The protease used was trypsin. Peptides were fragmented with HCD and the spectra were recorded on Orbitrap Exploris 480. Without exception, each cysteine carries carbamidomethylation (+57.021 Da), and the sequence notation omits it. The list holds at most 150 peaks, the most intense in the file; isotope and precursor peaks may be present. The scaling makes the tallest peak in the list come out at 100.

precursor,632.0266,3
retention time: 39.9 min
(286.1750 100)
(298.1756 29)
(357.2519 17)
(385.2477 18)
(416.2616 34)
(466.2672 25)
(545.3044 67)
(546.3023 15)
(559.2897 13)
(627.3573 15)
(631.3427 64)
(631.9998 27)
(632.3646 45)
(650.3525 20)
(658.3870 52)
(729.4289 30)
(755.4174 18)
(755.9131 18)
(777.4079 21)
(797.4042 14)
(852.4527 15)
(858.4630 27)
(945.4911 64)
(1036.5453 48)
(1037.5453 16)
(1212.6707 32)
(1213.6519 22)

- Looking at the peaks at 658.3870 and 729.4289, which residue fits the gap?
  The gap comes to 71.0419. The residue that fits is alanine (A), residue mass 71.0371.

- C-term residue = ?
  That is arginine (R).

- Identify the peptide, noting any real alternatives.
  TLAVPLSPAVSEALEAVAR, very high, 99%

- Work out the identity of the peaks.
  286.1750 b(3); 298.1756 internal PLS; 357.2519 a(4); 385.2477 b(4); 416.2616 y(4); 466.2672 internal PLSPA; 545.3044 y(5); 650.3525 y(13)²⁺; 658.3870 y(6); 729.4289 y(7); 755.4174 y(15)²⁺; 755.9131 y(15)²⁺ isotope; 858.4630 y(8); 945.4911 y(9); 1212.6707 y(12)

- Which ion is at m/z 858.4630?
  The signal at m/z 858.4630 corresponds to y(8), namely the last 8 residues (EALEAVAR), charge 1+.

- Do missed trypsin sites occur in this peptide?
  Missed cleavages: none.